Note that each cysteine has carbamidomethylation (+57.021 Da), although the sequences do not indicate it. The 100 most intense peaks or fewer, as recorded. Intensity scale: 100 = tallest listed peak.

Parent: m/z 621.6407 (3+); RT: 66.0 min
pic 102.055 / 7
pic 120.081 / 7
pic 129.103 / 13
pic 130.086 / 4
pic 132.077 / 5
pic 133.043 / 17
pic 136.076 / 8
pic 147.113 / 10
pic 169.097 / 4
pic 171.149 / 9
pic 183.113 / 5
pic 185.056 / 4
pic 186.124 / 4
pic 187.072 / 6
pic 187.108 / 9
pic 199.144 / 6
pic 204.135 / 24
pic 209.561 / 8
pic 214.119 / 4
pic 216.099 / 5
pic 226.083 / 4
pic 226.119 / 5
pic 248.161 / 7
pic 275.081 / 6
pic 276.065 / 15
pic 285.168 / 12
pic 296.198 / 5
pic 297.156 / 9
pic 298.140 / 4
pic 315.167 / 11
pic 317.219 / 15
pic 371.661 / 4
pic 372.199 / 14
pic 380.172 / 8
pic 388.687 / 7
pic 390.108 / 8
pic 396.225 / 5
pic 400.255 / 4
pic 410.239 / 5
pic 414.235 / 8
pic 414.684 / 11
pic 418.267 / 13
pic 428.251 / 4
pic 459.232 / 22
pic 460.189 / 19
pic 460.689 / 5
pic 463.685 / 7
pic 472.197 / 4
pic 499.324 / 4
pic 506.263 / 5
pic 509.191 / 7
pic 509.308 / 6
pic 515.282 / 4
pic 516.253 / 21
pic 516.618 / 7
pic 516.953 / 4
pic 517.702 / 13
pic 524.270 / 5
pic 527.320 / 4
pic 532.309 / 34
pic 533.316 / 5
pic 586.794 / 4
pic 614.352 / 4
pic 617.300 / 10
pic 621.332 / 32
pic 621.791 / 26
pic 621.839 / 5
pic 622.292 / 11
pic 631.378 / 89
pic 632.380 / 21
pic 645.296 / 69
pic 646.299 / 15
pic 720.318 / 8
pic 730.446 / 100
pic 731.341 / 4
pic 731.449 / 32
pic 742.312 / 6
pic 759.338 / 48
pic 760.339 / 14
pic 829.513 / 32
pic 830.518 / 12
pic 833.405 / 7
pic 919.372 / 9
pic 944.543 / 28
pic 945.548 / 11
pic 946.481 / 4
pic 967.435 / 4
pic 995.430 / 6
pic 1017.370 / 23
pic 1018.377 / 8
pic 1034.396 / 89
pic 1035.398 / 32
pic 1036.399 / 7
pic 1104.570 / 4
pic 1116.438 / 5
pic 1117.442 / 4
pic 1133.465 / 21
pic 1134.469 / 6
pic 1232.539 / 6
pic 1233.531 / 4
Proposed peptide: RQSSGENCDVVVNTLGK (99%)
Chemical formula: C74H127N25O29S; Theoretical neutral mass: 1861.8952 Da; Bonds covered: 15 of 16; From protein: Polymeric immunoglobulin receptor (PIGR, P01833); Order not shown by the fragments: R1-Q2
Peak labels:
imm. E 102.055
y1-H2O 129.103
y1-NH3 130.086
imm. C(cam) 133.043
y1 147.113
internal VV-CO 171.149
y2-H2O 186.124
internal GE 187.072
y2-NH3 187.108
internal VV 199.144
y2 204.135
internal VN 214.119
internal QS 216.099
internal NC 275.081
internal CD 276.065
b2 285.168
internal VNT-H2O 297.156
internal VNT 315.167
y3 317.219
b7-NH3++ 371.661
b3 372.199
b7++ 380.172
internal NCD 390.108
y4-H2O 400.255
internal VVNT 414.235
y4 418.267
internal VNTL 428.251
b4 459.232
b8++ 460.189
b8++ isotope 460.689
b9-NH3++ 509.191
y5-NH3 515.282
b5 516.253
b9++ 517.702
y5 532.309
y5 isotope 533.316
y6-NH3 614.352
a6 617.300
y6 631.378
y6 isotope 632.380
b6 645.296
b6 isotope 646.299
y7 730.446
a7 731.341
y7 isotope 731.449
b7-NH3 742.312
b7 759.338
b7 isotope 760.339
y8 829.513
y8 isotope 830.518
b8 919.372
y9 944.543
y9 isotope 945.548
b9-NH3 1017.370
b9-NH3 isotope 1018.377
b9 1034.396
b9 isotope 1035.398
b9 2nd isotope 1036.399
y10 1104.570
b10-NH3 1116.438
b10-NH3 isotope 1117.442
b10 1133.465
b10 isotope 1134.469
b11 1232.539

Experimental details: This one is from Homo sapiens. Sample details: material: stimulated saliva; extract: LysC and trypsin digest; method: nano-LC C18 reversed phase, Q Exactive HF, top12 DDA HCD. MS/MS fragmentation: HCD.